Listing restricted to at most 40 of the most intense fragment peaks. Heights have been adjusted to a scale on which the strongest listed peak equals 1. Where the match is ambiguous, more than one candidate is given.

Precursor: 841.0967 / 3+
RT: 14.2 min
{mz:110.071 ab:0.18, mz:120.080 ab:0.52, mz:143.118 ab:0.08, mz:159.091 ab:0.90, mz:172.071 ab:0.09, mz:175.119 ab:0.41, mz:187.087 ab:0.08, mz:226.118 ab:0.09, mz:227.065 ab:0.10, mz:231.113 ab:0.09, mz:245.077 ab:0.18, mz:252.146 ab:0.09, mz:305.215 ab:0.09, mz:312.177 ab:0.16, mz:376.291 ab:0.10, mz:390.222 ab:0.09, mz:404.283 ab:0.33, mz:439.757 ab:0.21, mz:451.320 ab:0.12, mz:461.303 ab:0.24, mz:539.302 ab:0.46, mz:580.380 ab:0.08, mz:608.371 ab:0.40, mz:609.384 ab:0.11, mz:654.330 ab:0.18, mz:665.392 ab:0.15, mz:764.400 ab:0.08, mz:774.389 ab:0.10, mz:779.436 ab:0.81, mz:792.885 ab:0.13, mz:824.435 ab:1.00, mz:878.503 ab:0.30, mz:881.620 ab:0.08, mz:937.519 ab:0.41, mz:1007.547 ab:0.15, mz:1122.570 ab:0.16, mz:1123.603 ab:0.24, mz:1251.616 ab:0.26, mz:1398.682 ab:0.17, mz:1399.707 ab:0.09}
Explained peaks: 175.119 = y1 +R; 312.177 = y2 +H; 539.302 = y4 +NI; 654.330 = y5 +D; 824.435 = y7 +GL; 937.519 = y8 +L; 1123.603 = y9 +W; 1399.707 = y11 +EF; 404.283 = b1 +[TMTpro]-V; 461.303 = b2 +G; 608.371 = b3 +F; 665.392 = b4 +G; 779.436 = b5 +N; 878.503 = b6 +V; 1007.547 = b7 +E; 1122.570 = b8 +D; 1251.616 = b9 +E; 1398.682 = b10 +F; 376.291 = a1; 580.380 = a3; 172.071 = int GN; 227.065 = int ED-H2O; 245.077 = int ED; 110.071 = H immonium; 120.080 = F immonium; 159.091 = W immonium; 305.215 = whole tag
Best candidate: [TMTpro]-VGFGNVEDEFWLGLDNIHR (prob. 0.99)
PTMs: a TMTpro tag on the N-terminus | Elemental formula: C109[13C]7H170N28[15N]2O33 | Monoisotopic mass: 2520.2722 Da | Precursor mass error: -1.6 ppm | Matched intensity: 86% | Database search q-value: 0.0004 | Source protein: Tenascin-R (TNR, Q92752) | Precursor neutral mass: 2520.268 Da | Residues the ladder does not order: G13-L14, N16-I17

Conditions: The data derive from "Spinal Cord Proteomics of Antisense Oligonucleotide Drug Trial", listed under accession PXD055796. The sample was sourced from Homo sapiens. The sample: run type: fraction series; material: spinal cord tissue; extract: high-pH reversed-phase peptide fraction; fraction: 86. The protein sample was treated with trypsin for digestion. The measurements used Orbitrap Astral as the mass spectrometer and HCD for fragmentation.